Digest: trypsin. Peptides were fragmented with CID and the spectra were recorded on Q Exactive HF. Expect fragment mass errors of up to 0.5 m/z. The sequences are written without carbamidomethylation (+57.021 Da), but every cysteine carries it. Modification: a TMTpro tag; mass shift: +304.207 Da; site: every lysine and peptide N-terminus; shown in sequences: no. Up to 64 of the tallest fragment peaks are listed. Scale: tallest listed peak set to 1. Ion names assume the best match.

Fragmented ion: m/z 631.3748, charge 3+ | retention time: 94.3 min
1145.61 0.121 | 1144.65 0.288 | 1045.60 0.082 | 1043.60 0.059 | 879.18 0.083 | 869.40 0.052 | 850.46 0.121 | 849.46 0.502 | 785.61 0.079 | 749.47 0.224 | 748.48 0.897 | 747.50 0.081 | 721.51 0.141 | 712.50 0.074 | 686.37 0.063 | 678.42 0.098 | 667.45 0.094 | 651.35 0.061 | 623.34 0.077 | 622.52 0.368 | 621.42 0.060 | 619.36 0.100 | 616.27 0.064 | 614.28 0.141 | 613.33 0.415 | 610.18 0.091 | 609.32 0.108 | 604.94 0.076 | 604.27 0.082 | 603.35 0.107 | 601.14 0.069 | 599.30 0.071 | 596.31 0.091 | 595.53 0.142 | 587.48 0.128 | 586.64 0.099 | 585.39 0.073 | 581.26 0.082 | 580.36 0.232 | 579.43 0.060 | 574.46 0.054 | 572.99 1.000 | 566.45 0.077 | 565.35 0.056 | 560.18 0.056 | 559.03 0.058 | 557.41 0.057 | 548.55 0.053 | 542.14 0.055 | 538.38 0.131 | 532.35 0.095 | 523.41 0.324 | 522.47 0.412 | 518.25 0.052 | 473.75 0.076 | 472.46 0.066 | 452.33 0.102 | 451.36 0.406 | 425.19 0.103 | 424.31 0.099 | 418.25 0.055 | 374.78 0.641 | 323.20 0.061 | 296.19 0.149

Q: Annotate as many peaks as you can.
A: 451.36 y1, 580.36 y2, 651.35 y3, 748.48 y4, 374.78 y4^2, 424.31 y5^2, 1043.60 y7, 522.47 y7^2, 532.35 b2, 686.37 b4, 849.46 b5, 1045.60 b7, 1144.65 b8, 572.99 b8^2, 621.42 b9^2, 721.51 b11^2, 712.50 b11-H2O^2, 452.33 y1 13C, 581.26 y2 13C, 749.47 y4 13C, 850.46 b5 13C, 1145.61 b8 13C

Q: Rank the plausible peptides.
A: VQPGYPVVPAEK
Conf.: high